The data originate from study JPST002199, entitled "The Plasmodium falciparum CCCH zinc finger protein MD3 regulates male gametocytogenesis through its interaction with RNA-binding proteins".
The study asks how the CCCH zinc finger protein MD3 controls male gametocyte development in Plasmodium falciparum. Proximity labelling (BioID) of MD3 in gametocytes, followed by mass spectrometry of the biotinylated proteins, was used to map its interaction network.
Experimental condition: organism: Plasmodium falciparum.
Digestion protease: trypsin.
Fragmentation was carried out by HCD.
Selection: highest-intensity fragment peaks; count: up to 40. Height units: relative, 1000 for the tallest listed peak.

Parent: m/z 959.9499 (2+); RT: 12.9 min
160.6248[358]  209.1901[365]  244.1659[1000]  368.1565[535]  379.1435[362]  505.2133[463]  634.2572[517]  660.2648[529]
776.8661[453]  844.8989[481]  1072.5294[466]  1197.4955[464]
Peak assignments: {"y2": 244.1659, "y9": 1072.5294, "y14++": 844.8989, "b3": 368.1565, "b4": 505.2133, "b5": 634.2572, "b11++": 660.2648}
Possible identities:
1) TEHHENVNEDNVEKPK, strong, 90%
Molecular formula: C79H123N25O31
Bond coverage: 7 of 15
Observed mass: 1917.885 Da
Order not fixed by the main ion series: T1-E2, N6-V7, N8-N11, V12-K14, P15-K16